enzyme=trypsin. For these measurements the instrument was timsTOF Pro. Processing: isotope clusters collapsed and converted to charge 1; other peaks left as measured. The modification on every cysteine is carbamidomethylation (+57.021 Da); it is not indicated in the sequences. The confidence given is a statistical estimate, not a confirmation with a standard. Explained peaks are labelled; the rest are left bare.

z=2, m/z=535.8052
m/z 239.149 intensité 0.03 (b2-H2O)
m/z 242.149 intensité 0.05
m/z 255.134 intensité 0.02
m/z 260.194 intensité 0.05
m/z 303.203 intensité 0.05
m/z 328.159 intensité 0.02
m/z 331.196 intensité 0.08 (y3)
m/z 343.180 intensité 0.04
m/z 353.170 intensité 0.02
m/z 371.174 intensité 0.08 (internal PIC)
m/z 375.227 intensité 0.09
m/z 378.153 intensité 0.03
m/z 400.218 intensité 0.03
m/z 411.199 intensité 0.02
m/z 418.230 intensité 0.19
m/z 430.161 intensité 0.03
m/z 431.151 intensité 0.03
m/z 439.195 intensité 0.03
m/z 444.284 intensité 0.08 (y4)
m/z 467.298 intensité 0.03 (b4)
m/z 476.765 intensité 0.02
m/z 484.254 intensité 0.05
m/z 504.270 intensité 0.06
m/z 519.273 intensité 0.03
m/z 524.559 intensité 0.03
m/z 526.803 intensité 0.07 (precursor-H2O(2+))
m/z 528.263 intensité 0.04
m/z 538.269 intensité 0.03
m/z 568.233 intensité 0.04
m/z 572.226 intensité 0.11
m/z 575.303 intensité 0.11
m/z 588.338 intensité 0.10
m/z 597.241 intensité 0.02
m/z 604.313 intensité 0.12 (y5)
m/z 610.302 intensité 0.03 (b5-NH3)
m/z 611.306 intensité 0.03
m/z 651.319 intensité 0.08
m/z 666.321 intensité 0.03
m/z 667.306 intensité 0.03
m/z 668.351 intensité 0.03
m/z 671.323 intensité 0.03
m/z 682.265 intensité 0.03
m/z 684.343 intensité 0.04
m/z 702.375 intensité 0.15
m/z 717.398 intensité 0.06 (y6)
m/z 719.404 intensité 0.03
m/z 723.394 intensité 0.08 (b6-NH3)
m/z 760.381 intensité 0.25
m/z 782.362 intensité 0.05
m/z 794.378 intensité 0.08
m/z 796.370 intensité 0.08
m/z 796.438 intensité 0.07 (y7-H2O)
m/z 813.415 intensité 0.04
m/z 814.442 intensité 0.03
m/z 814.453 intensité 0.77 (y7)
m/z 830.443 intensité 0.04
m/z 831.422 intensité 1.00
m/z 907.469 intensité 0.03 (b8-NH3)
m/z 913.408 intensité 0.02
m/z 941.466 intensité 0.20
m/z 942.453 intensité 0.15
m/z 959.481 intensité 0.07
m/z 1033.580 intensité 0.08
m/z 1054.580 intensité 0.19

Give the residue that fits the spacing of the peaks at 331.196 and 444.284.
The distance between the peaks is 113.088, which fits the residue mass of leucine or isoleucine (L/I), 113.084.

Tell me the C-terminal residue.
The residue is lysine (K).

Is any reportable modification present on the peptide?
None.

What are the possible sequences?
QKPICLPSK, very strong, 99%

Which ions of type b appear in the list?
b4.

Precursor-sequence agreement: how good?
Compared with the calculated m/z (535.8050), the error amounts to +0.4 ppm.

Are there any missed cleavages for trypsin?
Count: 0.

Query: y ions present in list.
y3, y4, y5, y6 and y7.